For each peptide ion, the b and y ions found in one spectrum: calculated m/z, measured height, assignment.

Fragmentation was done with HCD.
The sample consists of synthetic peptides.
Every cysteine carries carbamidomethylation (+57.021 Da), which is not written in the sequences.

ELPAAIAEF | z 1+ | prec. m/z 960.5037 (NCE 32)
243.134 14 b2
295.129 3 y2
340.187 10 b3
366.166 4 y3
411.224 18 b4
482.261 100 b5
595.345 25 b6
666.382 15 b7
718.377 25 y7

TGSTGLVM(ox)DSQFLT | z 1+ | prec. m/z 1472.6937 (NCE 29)
246.108 5 b3
380.218 4 y3
404.178 13 b5
508.277 8 y4
517.262 66 b6
595.309 5 y5
616.330 94 b7
763.365 42 b8
857.371 38 y7
878.392 86 b9
956.439 25 y8
965.424 46 b10
1093.483 71 b11
1126.545 10 y10
1227.593 11 y11
1240.551 100 b12
1314.625 6 y12
1353.635 47 b13

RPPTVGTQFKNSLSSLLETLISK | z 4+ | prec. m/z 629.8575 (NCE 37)
147.113 16 y1
234.145 52 y2
254.161 8 b2
347.229 36 y3
419.233 4 b8^2
452.262 16 b4
460.313 16 y4
551.330 22 b5
556.814 6 b10^2
561.361 52 y5
608.352 15 b6
613.836 17 b11^2
657.352 58 b12^2
690.403 100 y6
713.894 14 b13^2
800.926 18 b15^2
803.487 82 y7
837.458 36 b8
857.468 10 b16^2
916.571 9 y8
984.526 41 b9
1003.603 13 y9
1090.635 8 y10
1112.621 8 b10

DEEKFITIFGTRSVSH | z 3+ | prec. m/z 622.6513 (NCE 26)
156.077 100 y1
243.109 24 y2
245.077 39 b2
342.177 1 y3
343.683 1 y6^2
372.193 5 y7^2
374.119 21 b3
429.209 3 y4
432.211 4 b7^2
445.728 31 y8^2
488.753 2 b8^2
502.214 5 b4
552.793 41 y10^2
562.287 1 b9^2
585.310 3 y5
609.336 47 y11^2
649.283 15 b5
682.870 72 y12^2
686.358 5 y6
719.372 2 b12^2
743.379 26 y7
746.917 27 y13^2
762.367 9 b6
762.888 3 b13^2
811.438 15 y14^2
812.422 13 b14^2
855.938 36 b15^2
863.415 11 b7
890.448 24 y8
976.499 7 b8
1003.532 5 y9
1104.580 4 y10

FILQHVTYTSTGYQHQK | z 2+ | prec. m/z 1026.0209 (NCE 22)
502.302 37 b4
639.361 55 b5
738.430 100 b6
775.373 30 y13^2
861.421 49 y7
895.945 72 y15^2
948.453 43 y8
952.968 90 b16^2
1049.501 43 y9
1212.564 29 y10
1313.612 87 y11
1412.680 46 y12
1511.753 26 b13
1549.739 46 y13

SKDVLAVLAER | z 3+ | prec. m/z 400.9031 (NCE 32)
175.119 49 y1
216.134 6 b2
244.645 4 y4^2
294.179 2 y5^2
304.162 15 y2
331.161 12 b3
375.199 87 y3
430.230 15 b4
488.283 100 y4
543.314 12 b5
587.351 26 y5
614.351 27 b6
658.388 16 y6
713.419 10 b7

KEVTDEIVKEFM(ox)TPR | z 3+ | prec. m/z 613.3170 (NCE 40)
175.119 60 y1
258.145 39 b2
272.172 94 y2
334.165 2 y5^2
357.213 54 b3
373.219 38 y3
458.261 11 b4
462.734 38 y7^2
512.268 17 y8^2
520.255 32 y4
568.810 7 y9^2
573.288 34 b5
586.314 12 b10^2
633.332 9 y10^2
667.323 63 y5
690.845 3 y11^2
702.330 63 b6
733.366 59 b12^2
741.369 14 y12^2
790.903 6 y13^2
796.366 100 y6
815.415 37 b7
855.424 5 y14^2
914.483 16 b8
924.461 70 y7
1023.529 37 y8
1136.613 7 y9
1265.656 2 y10

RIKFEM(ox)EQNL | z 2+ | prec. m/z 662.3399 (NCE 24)
132.102 2 y1
246.145 22 y2
270.192 12 b2
374.203 10 y3
398.287 20 b3
475.742 6 b7^2
503.246 3 y4
539.771 47 b8^2
545.356 12 b4
596.793 100 b9^2
650.281 8 y5
674.398 17 b5
779.324 4 y6
821.434 11 b6
926.392 6 y7
950.476 21 b7
1054.487 5 y8
1078.535 31 b8

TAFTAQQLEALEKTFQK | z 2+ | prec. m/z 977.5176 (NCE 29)
147.113 12 y1
173.092 28 b2
275.171 20 y2
320.160 35 b3
421.208 25 b4
422.240 31 y3
492.245 27 b5
523.287 48 y4
620.304 20 b6
651.382 47 y5
667.869 4 y11^2
731.899 18 y12^2
748.362 28 b7
767.417 40 y13^2
780.425 46 y6
817.941 63 y14^2
861.446 20 b8
891.475 96 y15^2
893.509 43 y7
904.465 8 b16^2
926.994 12 y16^2
964.546 76 y8
990.489 13 b9
1061.526 17 b10
1093.589 100 y9
1174.610 10 b11
1206.673 95 y10
1303.653 7 b12
1334.731 75 y11
1462.790 61 y12
1532.796 9 b14
1533.827 52 y13
1634.875 22 y14
1679.864 7 b15

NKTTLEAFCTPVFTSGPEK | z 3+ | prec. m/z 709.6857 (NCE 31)
147.113 17 y1
187.108 3 y3^2
243.145 8 b2
276.155 1 y2
344.187 11 b6^2
344.193 11 b3
373.208 7 y3
379.706 6 b7^2
445.241 6 b4
481.253 29 y9^2
517.262 15 y5
531.777 5 y10^2
558.325 7 b5
618.309 21 y6
681.840 3 b12^2
685.326 3 y12^2
687.367 14 b6
758.404 35 b7
765.378 52 y7
805.898 2 b14^2
864.446 15 y8
905.473 13 b8
961.499 100 y9
1007.004 5 y18^2
1062.547 19 y10
1065.503 7 b9
1166.551 6 b10
1222.577 11 y11

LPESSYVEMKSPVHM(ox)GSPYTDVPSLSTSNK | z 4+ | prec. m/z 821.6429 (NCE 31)
147.113 7 y1
211.144 10 b2
261.156 6 y2
340.187 4 b3
348.188 5 y3
417.222 43 y8^2
449.235 8 y4
536.267 13 y5
649.352 14 y6
677.314 5 b6
736.384 22 y7
746.347 4 b20^3
776.383 8 b7
784.689 7 b21^3
833.436 100 y8
932.505 5 y9
938.434 9 b17^2
1036.466 5 b9
1047.532 6 y10
1060.502 3 y20^2
1148.579 6 y11
1164.561 5 b10
1176.530 12 b21^2
1274.590 4 b23^2
1311.643 3 y12

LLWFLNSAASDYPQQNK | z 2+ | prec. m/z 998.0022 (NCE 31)
147.113 2 y1
227.175 13 b2
261.156 13 y2
389.214 8 y3
413.255 35 b3
517.273 4 y4
560.323 23 b4
614.326 100 y5
673.407 8 b5
777.389 38 y6
787.450 4 b6
874.482 3 b7
884.918 1 y15^2
892.416 10 y7
979.448 27 y8
1016.556 2 b9
1050.485 31 y9
1121.522 21 y10
1208.554 23 y11
1218.615 1 b11
1322.597 31 y12
1381.679 1 b12
1435.681 16 y13
1582.750 8 y14
1768.829 1 y15

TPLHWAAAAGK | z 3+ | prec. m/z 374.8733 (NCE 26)
138.089 1 y3^2
147.113 12 y1
173.608 2 y4^2
199.108 7 b2
204.134 27 y2
209.126 4 y5^2
225.129 2 b4^2
275.171 30 y3
312.192 1 b3
318.169 9 b5^2
337.685 6 y7^2
346.208 35 y4
353.687 7 b6^2
389.206 3 b7^2
406.214 93 y8^2
417.246 63 y5
424.724 2 b8^2
449.251 16 b4
460.243 1 b9^2
462.756 45 y9^2
488.283 44 y6
511.283 100 y10^2
635.330 2 b5
674.362 51 y7
706.367 4 b6
777.404 3 b7
811.421 17 y8
848.441 3 b8
924.505 2 y9